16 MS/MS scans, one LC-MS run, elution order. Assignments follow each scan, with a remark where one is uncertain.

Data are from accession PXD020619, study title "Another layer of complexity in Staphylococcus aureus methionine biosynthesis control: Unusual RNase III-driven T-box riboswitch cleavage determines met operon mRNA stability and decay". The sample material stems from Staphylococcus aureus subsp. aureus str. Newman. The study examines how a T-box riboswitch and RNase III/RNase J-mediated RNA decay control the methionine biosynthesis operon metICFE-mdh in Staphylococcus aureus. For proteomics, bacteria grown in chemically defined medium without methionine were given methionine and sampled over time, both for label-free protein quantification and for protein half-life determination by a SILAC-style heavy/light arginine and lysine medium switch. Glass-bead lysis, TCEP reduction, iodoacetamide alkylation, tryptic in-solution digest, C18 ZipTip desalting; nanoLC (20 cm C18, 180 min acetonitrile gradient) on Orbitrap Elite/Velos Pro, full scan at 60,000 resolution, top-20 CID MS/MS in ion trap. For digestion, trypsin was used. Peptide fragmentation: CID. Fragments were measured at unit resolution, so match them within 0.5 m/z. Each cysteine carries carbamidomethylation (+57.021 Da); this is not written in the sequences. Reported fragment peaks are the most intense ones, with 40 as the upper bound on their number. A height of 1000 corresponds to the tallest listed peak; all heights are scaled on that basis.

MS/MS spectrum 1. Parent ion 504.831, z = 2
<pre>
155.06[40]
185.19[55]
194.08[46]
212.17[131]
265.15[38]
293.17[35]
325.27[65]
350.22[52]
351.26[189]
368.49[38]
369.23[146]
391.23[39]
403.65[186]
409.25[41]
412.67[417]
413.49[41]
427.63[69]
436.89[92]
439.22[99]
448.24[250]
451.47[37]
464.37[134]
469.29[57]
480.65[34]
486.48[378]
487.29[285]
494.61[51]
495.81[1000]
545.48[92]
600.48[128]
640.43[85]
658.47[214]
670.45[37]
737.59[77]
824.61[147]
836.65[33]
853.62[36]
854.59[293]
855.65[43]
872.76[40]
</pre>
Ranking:
#1 LASHK(+8)LPVK(+8) (high)
Fragment assignments:
mz,ion
155.06,y1
351.26,y3
464.37,y4
600.48,y5
824.61,y7
412.67,y7^2+
448.24,y8^2+
185.19,b2
409.25,b4
545.48,b5
658.47,b6
854.59,b8
391.23,b4-18
640.43,b6-18
836.65,b8-18
369.23,y6^2+ or b7-18^2+
495.81,p-18^2+
855.65,b8 isotope

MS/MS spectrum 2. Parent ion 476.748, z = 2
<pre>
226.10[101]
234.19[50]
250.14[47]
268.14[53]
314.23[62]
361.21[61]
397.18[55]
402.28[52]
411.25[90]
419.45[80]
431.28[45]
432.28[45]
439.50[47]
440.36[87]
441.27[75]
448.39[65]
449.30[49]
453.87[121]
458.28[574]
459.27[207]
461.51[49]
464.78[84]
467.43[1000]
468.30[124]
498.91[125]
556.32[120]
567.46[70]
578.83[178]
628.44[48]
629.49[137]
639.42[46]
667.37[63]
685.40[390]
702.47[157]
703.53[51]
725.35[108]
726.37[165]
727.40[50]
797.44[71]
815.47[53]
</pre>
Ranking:
#1 MK(+8)EIEER(+10) (high)
Fragment assignments:
mz,ion
314.23,y2
556.32,y4
685.40,y5
411.25,y6^2+
268.14,b2
397.18,b3
639.42,b5
667.37,y5-18
250.14,b2-18
467.43,p-18^2+

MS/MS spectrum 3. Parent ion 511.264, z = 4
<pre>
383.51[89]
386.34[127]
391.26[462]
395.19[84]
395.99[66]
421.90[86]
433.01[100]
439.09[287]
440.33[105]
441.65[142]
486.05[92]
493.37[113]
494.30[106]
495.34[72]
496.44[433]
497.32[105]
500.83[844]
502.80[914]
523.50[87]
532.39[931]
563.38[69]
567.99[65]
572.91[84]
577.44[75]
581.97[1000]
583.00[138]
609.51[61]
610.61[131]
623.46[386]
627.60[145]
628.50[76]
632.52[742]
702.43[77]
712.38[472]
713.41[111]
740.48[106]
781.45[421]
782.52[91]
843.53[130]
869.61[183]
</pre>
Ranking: unassigned

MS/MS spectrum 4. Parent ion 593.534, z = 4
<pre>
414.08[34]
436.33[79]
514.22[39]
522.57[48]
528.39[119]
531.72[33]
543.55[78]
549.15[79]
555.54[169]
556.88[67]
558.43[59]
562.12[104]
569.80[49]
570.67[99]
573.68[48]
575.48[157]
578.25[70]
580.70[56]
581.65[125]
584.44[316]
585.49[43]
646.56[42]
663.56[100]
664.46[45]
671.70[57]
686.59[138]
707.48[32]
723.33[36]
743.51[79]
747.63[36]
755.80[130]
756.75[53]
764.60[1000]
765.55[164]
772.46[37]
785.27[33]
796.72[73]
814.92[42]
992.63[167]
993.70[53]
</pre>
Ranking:
#1 AYR(+10)DEDR(+10)VADDSNTPTFVSGK(+8) (medium)
Fragment assignments:
mz,ion
646.56,y6
743.51,y7
580.70,y11^2+
723.33,y14^2+
663.56,b11^2+
764.60,b13^2+
814.92,b14^2+
528.39,y5-17
755.80,b13-17^2+ or b13-18^2+

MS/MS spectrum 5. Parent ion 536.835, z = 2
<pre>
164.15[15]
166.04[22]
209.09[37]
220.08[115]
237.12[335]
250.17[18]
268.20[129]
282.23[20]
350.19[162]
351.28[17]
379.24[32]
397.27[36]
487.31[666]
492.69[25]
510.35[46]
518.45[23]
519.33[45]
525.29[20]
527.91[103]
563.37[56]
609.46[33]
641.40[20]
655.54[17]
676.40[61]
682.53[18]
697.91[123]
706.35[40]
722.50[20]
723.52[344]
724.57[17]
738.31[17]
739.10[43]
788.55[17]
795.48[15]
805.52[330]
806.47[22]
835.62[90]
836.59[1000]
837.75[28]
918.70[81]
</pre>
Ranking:
#1 VHINVIEIK(+8) (high)
Fragment assignments:
mz,ion
268.20,y2
397.27,y3
510.35,y4
609.46,y5
723.52,y6
836.59,y7
487.31,y8^2+
237.12,b2
350.19,b3
563.37,b5
676.40,b6
805.52,b7
918.70,b8
379.24,y3-18
706.35,y6-17
220.08,b2-17
209.09,a2
527.91,p-18^2+
351.28,b3 isotope
724.57,y6 isotope
806.47,b7 isotope
837.75,y7 isotope

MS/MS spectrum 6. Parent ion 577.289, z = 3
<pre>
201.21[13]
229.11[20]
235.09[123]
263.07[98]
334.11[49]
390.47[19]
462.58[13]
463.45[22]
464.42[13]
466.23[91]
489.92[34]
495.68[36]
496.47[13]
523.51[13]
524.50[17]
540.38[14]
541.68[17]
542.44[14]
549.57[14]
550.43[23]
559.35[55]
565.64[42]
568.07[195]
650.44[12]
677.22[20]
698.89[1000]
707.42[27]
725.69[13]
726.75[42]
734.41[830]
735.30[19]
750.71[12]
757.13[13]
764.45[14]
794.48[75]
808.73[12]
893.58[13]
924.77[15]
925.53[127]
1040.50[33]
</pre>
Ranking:
#1 DFAPSIYQSDDR(+10)LGK(+8) (fairly high)
Fragment assignments:
mz,ion
550.43,y9^2+
698.89,y12^2+
466.23,y12^3+
734.41,y13^2+
489.92,y13^3+
263.07,b2
334.11,b3
794.48,b7
235.09,a2

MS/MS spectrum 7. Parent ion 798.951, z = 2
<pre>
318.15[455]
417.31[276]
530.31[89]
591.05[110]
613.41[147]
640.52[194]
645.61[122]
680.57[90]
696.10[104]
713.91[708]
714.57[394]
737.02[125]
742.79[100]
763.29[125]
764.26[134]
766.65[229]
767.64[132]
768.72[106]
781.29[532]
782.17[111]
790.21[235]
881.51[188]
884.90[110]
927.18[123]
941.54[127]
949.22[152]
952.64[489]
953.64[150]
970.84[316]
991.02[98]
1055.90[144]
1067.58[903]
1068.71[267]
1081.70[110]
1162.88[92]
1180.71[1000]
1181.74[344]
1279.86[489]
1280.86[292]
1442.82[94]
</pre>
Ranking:
#1 AVFVLDADNK(+8)VVYK(+8) (high)
Fragment assignments:
mz,ion
766.65,y6
881.51,y7
952.64,y8
1067.58,y9
1180.71,y10
1279.86,y11
713.91,y12^2+
530.31,b5
645.61,b6
1081.70,b10
1442.82,b13
318.15,y2 or b3
417.31,b4 or y3
591.05,y10^2+ or b11^2+
640.52,y11^2+ or b12^2+
790.21,p-18^2+
767.64,y6 isotope
953.64,y8 isotope
1068.71,y9 isotope
1181.74,y10 isotope
1280.86,y11 isotope

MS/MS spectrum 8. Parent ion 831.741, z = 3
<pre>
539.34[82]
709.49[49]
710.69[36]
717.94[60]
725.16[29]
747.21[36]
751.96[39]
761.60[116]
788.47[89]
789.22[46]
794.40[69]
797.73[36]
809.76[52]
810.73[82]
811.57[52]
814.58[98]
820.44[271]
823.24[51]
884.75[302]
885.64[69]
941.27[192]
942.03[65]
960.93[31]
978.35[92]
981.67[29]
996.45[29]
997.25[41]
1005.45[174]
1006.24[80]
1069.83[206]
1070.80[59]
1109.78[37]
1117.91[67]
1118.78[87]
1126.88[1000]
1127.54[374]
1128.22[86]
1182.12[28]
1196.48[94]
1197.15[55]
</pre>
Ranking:
#1 LQNEQIFVYVCHGNHDPLSSK(+8) (fairly high)
Fragment assignments:
mz,ion
539.34,y5
761.60,y13^2+
810.73,y14^2+
884.75,y15^2+
941.27,y16^2+
1005.45,y17^2+
1069.83,y18^2+
978.35,b16^2+
1126.88,y19^2+ or b19^2+

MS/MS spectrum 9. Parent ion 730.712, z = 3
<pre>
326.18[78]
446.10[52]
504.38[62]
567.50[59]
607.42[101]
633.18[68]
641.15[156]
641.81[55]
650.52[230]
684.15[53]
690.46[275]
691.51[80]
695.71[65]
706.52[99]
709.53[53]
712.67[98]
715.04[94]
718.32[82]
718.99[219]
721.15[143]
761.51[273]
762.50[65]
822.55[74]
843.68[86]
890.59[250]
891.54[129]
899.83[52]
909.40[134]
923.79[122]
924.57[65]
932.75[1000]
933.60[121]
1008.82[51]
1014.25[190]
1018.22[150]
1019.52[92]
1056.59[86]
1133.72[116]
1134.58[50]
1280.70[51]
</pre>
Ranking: not identified

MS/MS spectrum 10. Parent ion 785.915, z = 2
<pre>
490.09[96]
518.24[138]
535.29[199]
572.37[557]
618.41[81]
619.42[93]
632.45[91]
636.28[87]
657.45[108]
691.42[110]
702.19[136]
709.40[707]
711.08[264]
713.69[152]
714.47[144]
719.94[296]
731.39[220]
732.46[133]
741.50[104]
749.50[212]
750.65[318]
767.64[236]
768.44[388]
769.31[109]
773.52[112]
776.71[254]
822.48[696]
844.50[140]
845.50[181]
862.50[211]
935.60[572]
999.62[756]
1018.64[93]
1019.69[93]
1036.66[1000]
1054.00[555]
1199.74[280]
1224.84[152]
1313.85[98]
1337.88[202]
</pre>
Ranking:
#1 SGLNYTILHPGALTN (high)
Fragment assignments:
mz,ion
572.37,y6
709.40,y7
822.48,y8
935.60,y9
1036.66,y10
1199.74,y11
1313.85,y12
657.45,y12^2+
535.29,b5
636.28,b6
749.50,b7
862.50,b8
999.62,b9
1224.84,b12
1337.88,b13
719.94,b14^2+
691.42,y7-18
1018.64,y10-18
518.24,b5-17
618.41,b6-18
619.42,b6-17
731.39,b7-18
844.50,b8-18
845.50,b8-17

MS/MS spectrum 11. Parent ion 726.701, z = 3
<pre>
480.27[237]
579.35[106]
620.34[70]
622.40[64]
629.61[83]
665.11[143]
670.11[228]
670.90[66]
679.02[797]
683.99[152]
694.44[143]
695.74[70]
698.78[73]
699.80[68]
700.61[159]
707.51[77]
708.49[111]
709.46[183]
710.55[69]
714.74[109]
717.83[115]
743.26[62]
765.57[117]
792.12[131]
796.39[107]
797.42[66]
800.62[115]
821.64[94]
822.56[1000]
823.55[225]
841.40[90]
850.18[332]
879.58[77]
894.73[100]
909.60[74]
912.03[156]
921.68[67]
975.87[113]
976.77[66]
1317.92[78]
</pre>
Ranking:
#1 K(+8)MNPEGMIFSNVGADVPVEK(+8) (fairly high)
Fragment assignments:
mz,ion
480.27,y4
579.35,y5
694.44,y6
765.57,y7
822.56,y8
921.68,y9
796.39,b7
909.60,b8
629.61,b11^2+
679.02,b12^2+
707.51,b13^2+
800.62,b15^2+
850.18,b16^2+
620.34,b11-18^2+
797.42,b7 isotope
823.55,y8 isotope

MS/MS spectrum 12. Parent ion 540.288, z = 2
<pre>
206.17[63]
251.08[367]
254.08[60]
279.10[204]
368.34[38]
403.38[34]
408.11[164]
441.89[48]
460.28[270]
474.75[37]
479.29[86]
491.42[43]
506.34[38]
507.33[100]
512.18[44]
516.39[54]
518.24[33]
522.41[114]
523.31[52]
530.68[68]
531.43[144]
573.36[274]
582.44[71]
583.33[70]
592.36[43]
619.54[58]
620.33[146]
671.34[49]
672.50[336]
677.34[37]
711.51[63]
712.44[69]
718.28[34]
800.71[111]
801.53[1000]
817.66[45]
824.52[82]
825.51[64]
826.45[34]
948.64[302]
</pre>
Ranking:
#1 MFEVLGFTK(+8) (high)
Fragment assignments:
mz,ion
403.38,y3
460.28,y4
573.36,y5
672.50,y6
801.53,y7
948.64,y8
279.10,b2
408.11,b3
507.33,b4
620.33,b5
677.34,b6
824.52,b7
251.08,a2
479.29,a4
592.36,a5
531.43,p-18^2+

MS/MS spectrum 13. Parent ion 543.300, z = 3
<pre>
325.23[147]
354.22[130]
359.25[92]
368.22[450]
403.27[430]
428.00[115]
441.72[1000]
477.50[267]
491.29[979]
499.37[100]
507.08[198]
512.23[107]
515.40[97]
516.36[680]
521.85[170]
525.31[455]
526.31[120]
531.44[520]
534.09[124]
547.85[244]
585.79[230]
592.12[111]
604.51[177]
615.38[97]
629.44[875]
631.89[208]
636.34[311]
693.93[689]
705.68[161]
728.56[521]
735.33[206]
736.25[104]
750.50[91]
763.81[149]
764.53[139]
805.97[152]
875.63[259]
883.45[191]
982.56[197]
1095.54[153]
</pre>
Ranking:
#1 QLDTASHFVLIFAR(+10) (high)
Fragment assignments:
mz,ion
403.27,y3
516.36,y4
629.44,y5
728.56,y6
875.63,y7
507.08,y8^2+
585.79,y10^2+
636.34,y11^2+
693.93,y12^2+
750.50,y13^2+
499.37,y4-17
512.23,b5-17
735.33,b7-18
368.22,b7-18^2+
883.45,b8-17
441.72,b8-18^2+
491.29,b9-18^2+
1095.54,b10-17
547.85,b10-18^2+
604.51,b11-18^2+
736.25,b7-18 isotope

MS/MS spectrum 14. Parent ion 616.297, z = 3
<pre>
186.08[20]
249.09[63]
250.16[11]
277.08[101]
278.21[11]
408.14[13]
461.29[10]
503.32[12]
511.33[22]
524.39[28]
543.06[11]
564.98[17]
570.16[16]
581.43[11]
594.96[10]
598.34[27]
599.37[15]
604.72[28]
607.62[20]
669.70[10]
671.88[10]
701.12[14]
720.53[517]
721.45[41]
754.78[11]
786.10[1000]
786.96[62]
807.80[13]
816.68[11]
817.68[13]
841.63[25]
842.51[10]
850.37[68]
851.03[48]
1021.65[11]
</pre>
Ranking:
#1 FEMPYEEAK(+8)EWMLK(+8) (fairly high)
Fragment assignments:
mz,ion
720.53,y11^2+
786.10,y12^2+
524.39,y12^3+
277.08,b2
249.09,a2

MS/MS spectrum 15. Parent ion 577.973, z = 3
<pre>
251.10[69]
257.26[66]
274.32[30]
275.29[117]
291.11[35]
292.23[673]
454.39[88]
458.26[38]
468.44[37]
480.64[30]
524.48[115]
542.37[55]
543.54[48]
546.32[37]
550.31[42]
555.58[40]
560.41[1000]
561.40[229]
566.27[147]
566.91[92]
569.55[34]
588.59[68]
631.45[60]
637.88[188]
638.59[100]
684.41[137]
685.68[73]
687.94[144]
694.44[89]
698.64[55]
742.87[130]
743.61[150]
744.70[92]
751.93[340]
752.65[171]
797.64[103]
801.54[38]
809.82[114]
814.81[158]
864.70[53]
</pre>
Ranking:
#1 NDDIVHQILTEGLEK(+8) (high)
Fragment assignments:
mz,ion
454.39,y4
292.23,y5^2+
684.41,y6
797.64,y7
588.59,y10^2+
637.88,y11^2+
751.93,y13^2+
809.82,y14^2+
458.26,b4
694.44,b6
468.44,b8^2+
685.68,y12-18^2+
566.27,y5-17 or b10-18^2+

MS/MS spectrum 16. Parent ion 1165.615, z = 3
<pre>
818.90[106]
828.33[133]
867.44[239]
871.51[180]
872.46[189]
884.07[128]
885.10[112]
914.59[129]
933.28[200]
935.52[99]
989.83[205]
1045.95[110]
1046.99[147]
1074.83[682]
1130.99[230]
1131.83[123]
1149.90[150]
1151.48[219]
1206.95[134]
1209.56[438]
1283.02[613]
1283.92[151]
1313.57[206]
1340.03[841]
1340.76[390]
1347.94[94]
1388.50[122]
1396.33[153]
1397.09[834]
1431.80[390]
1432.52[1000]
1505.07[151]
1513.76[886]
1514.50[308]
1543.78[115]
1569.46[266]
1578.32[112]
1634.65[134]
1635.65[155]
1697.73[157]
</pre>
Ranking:
#1 INNQYALNFVGLGLIVQNAENVQDGSK(+8)DIFGK(+8) (fairly high)
Fragment assignments:
mz,ion
867.44,y8
1209.56,y11
933.28,y17^2+
989.83,y18^2+
1074.83,y20^2+
1130.99,y21^2+
1283.02,y24^2+
1340.03,y25^2+
1396.33,y26^2+
1431.80,y27^2+
1513.76,y28^2+
1634.65,y30^2+
1045.95,y19^2+ or y29-18^3+